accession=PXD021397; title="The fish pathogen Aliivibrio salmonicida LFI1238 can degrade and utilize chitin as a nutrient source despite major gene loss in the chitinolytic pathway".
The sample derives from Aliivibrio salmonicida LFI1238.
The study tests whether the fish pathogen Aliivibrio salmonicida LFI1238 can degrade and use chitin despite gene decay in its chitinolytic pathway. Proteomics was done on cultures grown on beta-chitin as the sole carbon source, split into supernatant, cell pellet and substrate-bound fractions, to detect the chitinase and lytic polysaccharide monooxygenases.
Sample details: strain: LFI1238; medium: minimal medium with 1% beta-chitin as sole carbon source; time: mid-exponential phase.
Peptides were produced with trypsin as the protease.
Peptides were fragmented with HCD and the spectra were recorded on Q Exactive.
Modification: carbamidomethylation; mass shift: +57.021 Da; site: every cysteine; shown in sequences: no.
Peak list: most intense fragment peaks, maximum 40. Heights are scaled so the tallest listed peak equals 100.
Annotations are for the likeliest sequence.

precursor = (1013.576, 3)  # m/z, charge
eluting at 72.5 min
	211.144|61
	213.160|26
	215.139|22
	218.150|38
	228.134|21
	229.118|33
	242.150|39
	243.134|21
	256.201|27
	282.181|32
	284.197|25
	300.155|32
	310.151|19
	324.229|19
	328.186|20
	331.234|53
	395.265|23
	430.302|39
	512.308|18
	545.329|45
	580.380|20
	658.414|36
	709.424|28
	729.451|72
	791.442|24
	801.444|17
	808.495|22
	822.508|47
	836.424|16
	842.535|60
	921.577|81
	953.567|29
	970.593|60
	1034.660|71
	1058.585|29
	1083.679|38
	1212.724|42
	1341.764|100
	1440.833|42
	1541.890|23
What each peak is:
218.15	y2 +AK
331.23	y3 +L
430.30	y4 +V
545.33	y5 +D
658.41	y6 +L
729.45	y7 +A
842.54	y8 +L
970.59	y9 +Q
1083.68	y10 +I
1212.72	y11 +E
1341.76	y12 +E
1440.83	y13 +V
1541.89	y14 +T
211.14	b2 +LP
324.23	b3 +I
395.27	b4 +A
580.38	b6 +GK
709.42	b7 +E
822.51	b8 +I
921.58	b9 +V
1034.66	b10 +I
953.57	y9-NH3
282.18	b6-NH3²⁺
213.16	internal IV
215.14	internal EI-CO
229.12	internal VE
242.15	internal IQ
243.13	internal EI
284.20	internal VLA
300.16	internal ALD
328.19	internal LDV
Best match: LPIAGKEIVISTGM(+15.99)ATVEEIQLALDVLAK 99%
Molecular formula: C136H236N32O43S
Bond coverage: 21 of 28
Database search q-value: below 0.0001
Protein match: Sialic acid synthase NeuB (neuB, B6EHB9)
Taxon: Aliivibrio salmonicida